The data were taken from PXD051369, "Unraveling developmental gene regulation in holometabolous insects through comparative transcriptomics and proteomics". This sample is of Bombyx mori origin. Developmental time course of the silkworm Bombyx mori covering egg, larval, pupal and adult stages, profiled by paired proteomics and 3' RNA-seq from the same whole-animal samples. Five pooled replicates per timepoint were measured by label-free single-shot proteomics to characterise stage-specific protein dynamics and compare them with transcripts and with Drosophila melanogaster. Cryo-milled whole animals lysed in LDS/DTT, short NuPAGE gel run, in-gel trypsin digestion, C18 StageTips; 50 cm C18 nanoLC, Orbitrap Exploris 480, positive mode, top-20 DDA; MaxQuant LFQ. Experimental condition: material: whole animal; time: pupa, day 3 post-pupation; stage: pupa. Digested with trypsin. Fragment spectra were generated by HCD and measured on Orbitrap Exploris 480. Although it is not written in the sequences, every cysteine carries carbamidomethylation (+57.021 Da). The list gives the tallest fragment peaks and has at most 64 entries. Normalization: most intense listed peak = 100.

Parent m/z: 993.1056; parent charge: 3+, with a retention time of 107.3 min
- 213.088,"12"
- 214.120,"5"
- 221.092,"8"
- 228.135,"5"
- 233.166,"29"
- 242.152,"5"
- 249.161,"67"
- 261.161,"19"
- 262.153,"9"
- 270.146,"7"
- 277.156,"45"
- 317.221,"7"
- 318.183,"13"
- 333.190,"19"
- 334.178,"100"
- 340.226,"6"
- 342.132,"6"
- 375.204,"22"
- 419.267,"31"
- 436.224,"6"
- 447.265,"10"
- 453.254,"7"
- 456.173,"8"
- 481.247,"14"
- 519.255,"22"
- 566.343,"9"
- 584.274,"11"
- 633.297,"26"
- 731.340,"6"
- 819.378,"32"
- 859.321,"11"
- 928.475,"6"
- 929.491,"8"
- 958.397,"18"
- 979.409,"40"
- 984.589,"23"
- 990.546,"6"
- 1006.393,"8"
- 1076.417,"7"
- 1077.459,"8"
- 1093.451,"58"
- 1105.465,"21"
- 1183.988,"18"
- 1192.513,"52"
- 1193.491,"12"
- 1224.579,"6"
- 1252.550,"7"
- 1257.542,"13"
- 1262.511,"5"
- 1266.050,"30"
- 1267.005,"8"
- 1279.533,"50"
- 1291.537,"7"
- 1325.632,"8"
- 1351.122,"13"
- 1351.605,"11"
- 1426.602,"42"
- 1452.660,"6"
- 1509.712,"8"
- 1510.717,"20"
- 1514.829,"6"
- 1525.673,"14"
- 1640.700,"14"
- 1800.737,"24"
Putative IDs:
  LYGIFPDENKCDVFWNCWNGEASR: 99%
Modified residues: only the fixed ones
Calculated mass: 2976.2959 Da
Matched intensity: 67%
Backbone bonds with an ion: 15 of 23
Measured neutral mass: 2976.295 Da
Order not fixed by the main ion series: L1-Y2, F5-K10, G20-E21, S23-R24
Annotated peaks: [(334.178, "b(3)+"), (249.161, "a(2)+"), (1093.451, "y(9)+"), (1279.533, "y(10)+"), (277.156, "b(2)+"), (1426.602, "y(11)+"), (979.409, "y(8)+"), (819.378, "y(7)+"), (419.267, "a(4)+"), (233.166, "int. IF-CO"), (633.297, "y(6)+"), (1800.737, "y(14)+"), (519.255, "y(5)+"), (261.161, "int. IF"), (333.190, "y(3)+"), (1183.988, "y(19)-NH3++"), (481.247, "int. YGIF"), (1525.673, "y(12)+"), (1640.700, "y(13)+"), (318.183, "int. GIF"), (213.088, "int. PD"), (584.274, "int. PDENK"), (447.265, "b(4)+"), (262.153, "y(2)+"), (456.173, "int. PDEN"), (1077.459, "y(17)-H2O++"), (221.092, "int. YG"), (1076.417, "y(9)-NH3+"), (342.132, "int. PDE"), (1452.660, "b(12)+"), (1262.511, "y(10)-NH3+")]